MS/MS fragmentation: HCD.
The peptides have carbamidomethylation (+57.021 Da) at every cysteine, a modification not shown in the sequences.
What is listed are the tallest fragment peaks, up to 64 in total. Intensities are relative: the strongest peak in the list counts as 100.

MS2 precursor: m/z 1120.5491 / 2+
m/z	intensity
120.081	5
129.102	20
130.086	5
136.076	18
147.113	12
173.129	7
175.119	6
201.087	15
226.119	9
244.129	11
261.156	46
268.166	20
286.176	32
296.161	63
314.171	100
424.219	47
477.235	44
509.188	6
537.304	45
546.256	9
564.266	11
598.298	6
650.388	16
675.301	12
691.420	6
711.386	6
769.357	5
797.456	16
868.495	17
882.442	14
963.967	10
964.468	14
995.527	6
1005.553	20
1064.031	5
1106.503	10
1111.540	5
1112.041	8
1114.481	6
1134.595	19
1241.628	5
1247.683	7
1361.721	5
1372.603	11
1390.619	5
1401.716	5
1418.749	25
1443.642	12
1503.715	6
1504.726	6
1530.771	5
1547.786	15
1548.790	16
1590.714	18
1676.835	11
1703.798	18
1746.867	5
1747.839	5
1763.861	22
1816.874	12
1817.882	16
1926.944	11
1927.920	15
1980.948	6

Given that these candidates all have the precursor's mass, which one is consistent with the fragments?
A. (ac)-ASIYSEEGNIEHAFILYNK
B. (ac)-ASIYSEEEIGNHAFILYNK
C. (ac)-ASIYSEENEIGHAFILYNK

Select A ((ac)-ASIYSEEGNIEHAFILYNK). Looking at matched b and y ions, we get 28 for A, 25 for B and 25 for C.

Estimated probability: 0.99
Interpreted peaks:
120.08: immonium F
129.10: y1-H2O
130.09: y1-NH3
136.08: immonium Y
147.11: y1
201.09: b2
244.13: y2-NH3
261.16: y2
286.18: a3
296.16: b3-H2O
314.17: b3
424.22: y3
477.24: b4
509.19: int. YSEE
537.30: y4
546.26: b5-H2O
564.27: b5
650.39: y5
675.30: b6-H2O
797.46: y6
868.50: y7
882.44: y15++
963.97: y16++
964.47: y16++ iso1
1005.55: y8
1064.03: y18++
1106.50: b10
1111.54: prec-H2O++
1112.04: prec-NH3++
1134.60: y9
1247.68: y10
1361.72: y11
1372.60: b12
1401.72: y12-NH3
1418.75: y12
1443.64: b13
1530.77: y13-NH3
1547.79: y13
1548.79: y13 iso1
1590.71: b14
1676.84: y14
1703.80: b15
1763.86: y15
1816.87: b16
1817.88: b16 iso1